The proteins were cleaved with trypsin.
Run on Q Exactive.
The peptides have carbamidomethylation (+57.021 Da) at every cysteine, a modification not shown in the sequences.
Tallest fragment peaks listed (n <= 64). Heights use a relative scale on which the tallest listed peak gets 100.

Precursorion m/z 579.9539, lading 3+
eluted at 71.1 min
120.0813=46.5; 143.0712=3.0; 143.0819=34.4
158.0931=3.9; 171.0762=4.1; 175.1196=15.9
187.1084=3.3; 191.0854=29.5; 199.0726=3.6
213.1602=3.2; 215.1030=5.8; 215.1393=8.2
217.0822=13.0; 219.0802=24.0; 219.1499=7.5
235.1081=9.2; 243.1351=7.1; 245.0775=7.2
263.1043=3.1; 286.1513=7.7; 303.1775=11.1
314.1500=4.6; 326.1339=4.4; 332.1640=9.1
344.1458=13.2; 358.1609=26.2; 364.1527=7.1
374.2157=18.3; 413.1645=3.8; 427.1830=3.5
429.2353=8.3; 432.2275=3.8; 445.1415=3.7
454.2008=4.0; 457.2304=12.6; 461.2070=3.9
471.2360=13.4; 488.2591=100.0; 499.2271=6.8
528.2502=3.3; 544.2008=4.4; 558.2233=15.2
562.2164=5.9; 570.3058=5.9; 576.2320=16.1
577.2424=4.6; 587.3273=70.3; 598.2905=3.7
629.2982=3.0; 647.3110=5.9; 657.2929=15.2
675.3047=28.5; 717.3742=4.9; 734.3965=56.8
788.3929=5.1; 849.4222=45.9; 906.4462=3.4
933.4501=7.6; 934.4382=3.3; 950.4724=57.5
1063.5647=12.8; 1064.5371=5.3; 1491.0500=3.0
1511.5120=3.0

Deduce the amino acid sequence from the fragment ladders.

Precursor at m/z 579.9539 and 3+, hence neutral mass 1736.840 Da.

y ladder (C-terminus first), start = water + proton (19.018):
y1 175.1196: +156.1018 = R
y2 303.1775: +128.0579 = Q
y3 374.2157: +71.0382 = A
y4 488.2591: +114.0434 = N
y5 587.3273: +99.0682 = V
y6 734.3965: +147.0692 = F
y7 849.4222: +115.0257 = D
y8 950.4724: +101.0502 = T
y9 1063.5647: +113.0923 = L/I
Final y -> MH+: 674.28 = a gap, not read here

b ions, from the N-terminus, starting at a proton (1.007):
b2 219.0802: +218.0729 = a gap, perhaps A + M(+15.99), or M + S
b3 332.1640: +113.0838 = L/I
b4 461.2070: +129.0430 = E
b5 576.2320: +115.0250 = D
b6 675.3047: +99.0727 = V
b7 788.3929: +113.0882 = L/I

These singly charged ions give only part of the sequence: [gap 218.0729]LEDVLTDFVNAQR. L = Leu or Ile.

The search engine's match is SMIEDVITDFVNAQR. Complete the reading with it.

218.0729 Da is SM, whose residues add up to 218.073.
The peptide's calculated mass is 1736.840 Da.

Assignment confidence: very strong
Peak annotations: imm(F) 120.0813, y1-17 158.0931, y1 175.1196, internal DV-28 187.1084, a2 191.0854, internal TD-18 199.0726, internal VI 213.1602, internal DV 215.1030, internal IT 215.1393, internal TD 217.0822, b2 219.0802, internal DF-28 235.1081, internal IE 243.1351, internal ED 245.0775, internal DF 263.1043, y2-17 286.1513, y2 303.1775, internal EDV-18 326.1339, b3 332.1640, internal EDV 344.1458, internal IED 358.1609, internal TDF 364.1527, y3 374.2157, internal DVIT 429.2353, internal FVNA 432.2275, internal IEDV 457.2304, b4 461.2070, y4-17 471.2360, y4 488.2591, b5-18 558.2233, y5-17 570.3058, b5 576.2320, y5 587.3273, a6 647.3110, b6-18 657.2929, b6 675.3047, y6-17 717.3742, y6 734.3965, b7 788.3929, y7 849.4222, y8-17 933.4501, y8 950.4724, y9 1063.5647